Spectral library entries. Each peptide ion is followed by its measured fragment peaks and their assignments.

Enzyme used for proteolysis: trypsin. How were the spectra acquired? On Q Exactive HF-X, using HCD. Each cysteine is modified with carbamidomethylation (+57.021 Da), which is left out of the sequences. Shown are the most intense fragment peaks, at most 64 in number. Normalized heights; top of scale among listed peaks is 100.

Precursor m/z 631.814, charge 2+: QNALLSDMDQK
101.07 | 4 "a1"
110.07 | 3
120.08 | 5
129.10 | 9 "y1-H2O"
130.07 | 2
130.09 | 3 "y1-NH3"
136.08 | 3
147.11 | 9 "y1"
157.14 | 8
175.12 | 3
185.13 | 3
185.17 | 2
207.12 | 3
223.16 | 3
226.09 | 4 "b2-NH3"
226.16 | 11
228.14 | 4
243.11 | 3 "b2"
243.14 | 2
244.17 | 100
251.15 | 2
257.16 | 2 "y2-H2O"
258.15 | 6 "y2-NH3"
260.14 | 2
272.13 | 4
275.18 | 4 "y2"
288.14 | 15
289.16 | 2
296.14 | 2 "b3-H2O"
297.12 | 7 "b3-NH3"
300.16 | 4
301.19 | 5
314.15 | 4 "b3"
327.21 | 7
345.22 | 29
371.20 | 4
382.21 | 5
389.19 | 8
390.20 | 2 "y3"
410.21 | 3 "b4-NH3"
508.26 | 3
521.24 | 3 "y4"
550.79 | 2
570.31 | 3
588.32 | 7
614.34 | 25
622.81 | 5 "precursor-H2O 2+"
636.27 | 2 "y5"
659.39 | 2
723.31 | 10 "y6"
724.30 | 2
778.42 | 3
823.45 | 2
833.41 | 2
836.39 | 10 "y7"
837.39 | 3
838.41 | 2
937.49 | 2
949.48 | 3 "y8"
970.44 | 2 "b9-H2O"
1013.57 | 3
1020.51 | 3 "y9"
1036.56 | 2
1077.56 | 4
How sure: 99%

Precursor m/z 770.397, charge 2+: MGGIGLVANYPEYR
104.05 | 9 "imm(M)"
120.08 | 6
129.10 | 15
136.08 | 11 "imm(Y)"
143.12 | 14 "GI-CO internal"
147.11 | 7
158.09 | 6 "y1-NH3"
159.12 | 35
171.12 | 5 "GI internal"
175.12 | 13 "y1"
186.09 | 7 "AN internal"
187.11 | 12
189.07 | 11 "b2"
200.14 | 8
228.14 | 9 "GGI internal"
243.14 | 6
246.09 | 47 "b3"
270.11 | 7
270.18 | 7 "GLV internal"
285.16 | 10 "VAN internal"
301.16 | 7
303.12 | 5
316.12 | 6
323.18 | 6
331.18 | 47 "a4"
338.19 | 19 "y2"
340.20 | 11
341.15 | 6
359.18 | 7 "b4"
370.25 | 8
372.18 | 6
388.21 | 12 "a5"
398.25 | 10 "LVAN internal"
415.19 | 6
416.20 | 13 "b5"
427.24 | 8
436.27 | 6
440.22 | 6
453.29 | 5
484.26 | 7
501.29 | 19 "a6"
511.28 | 6 "b6-H2O"
515.27 | 5
529.29 | 12 "b6"
547.26 | 7 "y4-NH3"
564.29 | 40 "y4"
600.37 | 6
657.32 | 8
727.35 | 19 "y5"
735.41 | 5
746.90 | 10
761.39 | 5 "precursor-H2O 2+"
788.43 | 10
803.44 | 5
841.40 | 32 "y6"
912.43 | 100 "y7"
916.46 | 6
969.93 | 6
988.54 | 11
1011.50 | 74 "y8"
1018.52 | 5
1101.63 | 10
1124.59 | 16 "y9"
1181.61 | 76 "y10"
How sure: 99%

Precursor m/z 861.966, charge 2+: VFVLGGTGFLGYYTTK
120.08 | 18 "imm(F)"
129.10 | 8 "y1-H2O"
147.11 | 7 "y1"
175.12 | 22
183.12 | 5
183.15 | 7
185.17 | 12 "VL-CO internal"
200.14 | 12
211.15 | 17
213.16 | 10 "VL internal"
219.15 | 37 "a2"
226.12 | 5
228.14 | 10 "LGG internal"
229.12 | 6
246.09 | 4
247.15 | 100 "b2"
248.15 | 6
271.14 | 11
299.18 | 7
300.92 | 5
301.20 | 6
308.16 | 4
324.23 | 11
325.19 | 5
342.22 | 13
344.17 | 8
346.22 | 51 "b3"
349.21 | 7 "y3"
357.18 | 4
360.23 | 4 "FVL internal"
361.20 | 33
370.21 | 9
499.25 | 9
512.28 | 12 "y4"
521.26 | 10
527.29 | 4
586.32 | 7
598.33 | 7
603.33 | 17
636.29 | 5
675.35 | 6 "y5"
689.36 | 4 "y13 2+"
711.41 | 6
732.37 | 23 "y6"
799.35 | 16
843.41 | 25
845.45 | 14 "y7"
912.44 | 21
992.52 | 5 "y8"
1006.54 | 8
1011.50 | 26
1049.54 | 13 "y9"
1124.59 | 24
1150.59 | 8 "y10"
1171.63 | 16
1207.61 | 12 "y11"
1208.63 | 7
1223.66 | 9
1246.62 | 5 "y12-H2O"
1264.64 | 48 "y12"
1352.71 | 15
1377.72 | 20 "y13"
1476.80 | 6 "y14"
1495.85 | 5
How sure: 90%

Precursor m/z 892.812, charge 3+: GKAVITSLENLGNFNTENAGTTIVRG
120.08 | 33 "imm(F)"
129.10 | 34
133.09 | 19
136.08 | 35
147.11 | 16
185.17 | 27
186.13 | 19 "b2"
213.16 | 33
227.18 | 11
232.14 | 29 "y2"
244.10 | 12 "EN internal"
272.18 | 34
284.20 | 63
300.18 | 15
331.21 | 29 "y3"
345.16 | 14
356.23 | 31 "b4"
373.22 | 51
444.30 | 18 "y4"
469.32 | 30 "b5"
498.34 | 13
534.30 | 18
545.35 | 31 "y5"
548.31 | 14
570.37 | 14 "b6"
640.39 | 61
641.40 | 14
646.40 | 21 "y6"
658.36 | 12
672.39 | 12
695.38 | 23
703.42 | 100 "y7"
774.46 | 43 "y8"
824.42 | 12
852.47 | 19
875.51 | 19
888.50 | 75 "y9"
899.52 | 13 "b9"
909.49 | 28
925.48 | 16
947.58 | 16
964.48 | 14
982.50 | 57
1009.47 | 14
1013.59 | 16
1017.55 | 47 "y10"
1018.53 | 22
1024.52 | 21
1027.61 | 18
1045.55 | 18
1066.52 | 32
1079.52 | 14
1118.60 | 46 "y11"
1126.66 | 18 "b11"
1139.54 | 28
1183.69 | 14 "b12"
1211.58 | 13
1212.56 | 12
1215.61 | 22 "y12-NH3"
1232.64 | 41 "y12"
1286.62 | 30
1297.72 | 15 "b13"
1387.66 | 32
1550.77 | 14 "y15"
How sure: 99%

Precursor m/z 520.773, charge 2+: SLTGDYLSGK
110.07 | 3
120.08 | 3
128.11 | 2
129.10 | 20 "y1-H2O"
130.09 | 4 "y1-NH3"
136.08 | 11 "imm(Y)"
141.10 | 4
147.11 | 8 "y1"
157.10 | 2
159.08 | 2 "TG internal"
169.10 | 3
173.13 | 100 "a2"
175.12 | 4
186.13 | 2 "y2-H2O"
187.11 | 1 "y2-NH3"
187.15 | 2 "LT-CO internal"
201.13 | 24 "b2"
203.12 | 1
204.14 | 7 "y2"
215.14 | 2 "LT internal"
248.16 | 2
249.10 | 4
249.16 | 2
251.11 | 4
274.11 | 5 "TGD internal"
279.17 | 4
279.67 | 4
291.17 | 21 "y3"
298.15 | 2
302.18 | 3 "b3"
310.08 | 2
310.18 | 2
336.12 | 2 "GDY internal"
362.19 | 2
363.19 | 2
385.71 | 2
404.26 | 7 "y4"
409.18 | 3
411.71 | 2 "y8-H2O 2+"
420.71 | 2 "y8 2+"
427.19 | 2
437.17 | 3 "TGDY internal"
442.22 | 17
456.22 | 1 "b5-H2O"
457.26 | 2
468.25 | 3 "y9-H2O 2+"
505.24 | 2
511.77 | 7 "precursor-H2O 2+"
550.26 | 2
567.32 | 10 "y5"
574.26 | 2
578.33 | 2
619.28 | 2 "b6-H2O"
682.35 | 6 "y6"
715.34 | 4
736.46 | 3
739.37 | 18 "y7"
751.36 | 1
786.38 | 7
822.41 | 3 "y8-H2O"
840.42 | 42 "y8"
850.41 | 4
883.43 | 4
940.48 | 2
How sure: 99%